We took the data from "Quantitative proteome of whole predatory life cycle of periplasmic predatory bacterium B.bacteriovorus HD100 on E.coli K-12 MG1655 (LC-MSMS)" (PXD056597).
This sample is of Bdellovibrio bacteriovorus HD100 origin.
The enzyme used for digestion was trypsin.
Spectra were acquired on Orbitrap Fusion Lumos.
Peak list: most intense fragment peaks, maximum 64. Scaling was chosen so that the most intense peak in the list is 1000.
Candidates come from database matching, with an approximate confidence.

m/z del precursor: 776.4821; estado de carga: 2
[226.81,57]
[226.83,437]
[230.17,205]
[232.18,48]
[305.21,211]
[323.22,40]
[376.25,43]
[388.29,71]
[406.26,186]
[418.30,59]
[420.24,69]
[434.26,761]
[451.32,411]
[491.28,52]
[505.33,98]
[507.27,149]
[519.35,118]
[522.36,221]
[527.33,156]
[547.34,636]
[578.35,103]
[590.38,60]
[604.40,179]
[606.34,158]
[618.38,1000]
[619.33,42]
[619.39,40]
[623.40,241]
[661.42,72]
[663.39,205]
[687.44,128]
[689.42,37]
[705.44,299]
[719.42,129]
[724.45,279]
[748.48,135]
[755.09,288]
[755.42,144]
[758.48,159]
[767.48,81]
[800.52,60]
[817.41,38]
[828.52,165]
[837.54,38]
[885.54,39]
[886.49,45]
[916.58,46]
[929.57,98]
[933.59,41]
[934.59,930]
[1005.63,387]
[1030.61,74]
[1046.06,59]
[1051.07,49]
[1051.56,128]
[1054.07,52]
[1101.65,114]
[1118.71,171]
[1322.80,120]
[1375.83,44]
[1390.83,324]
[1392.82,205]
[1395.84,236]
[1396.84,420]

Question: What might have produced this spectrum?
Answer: [TMTpro]-EIAPLTTAK[TMTpro]
Posterior probability: 99%
Not ruled out: n/a

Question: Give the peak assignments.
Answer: cleaved tag = 305.21, a1 = 406.26, b1 = 434.26, y1 = 451.32, y2-NH3 = 505.33, a2 = 519.35, y2 = 522.36, b2 = 547.34, a3 = 590.38, b3 = 618.38, y3 = 623.40, y4 = 724.45, p-H2O++ = 767.48, a5 = 800.52, b5 = 828.52, y5 = 837.54, y6-H2O = 916.58, b6 = 929.57, y6 = 934.59, y7 = 1005.63, b7 = 1030.61, b8 = 1101.65, y8 = 1118.71

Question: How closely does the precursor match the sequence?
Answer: m/z (calc) = 776.4837; error = -2.1 ppm.

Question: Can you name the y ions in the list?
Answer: y1, y2, y3, y4, y5, y6, y7 and y8.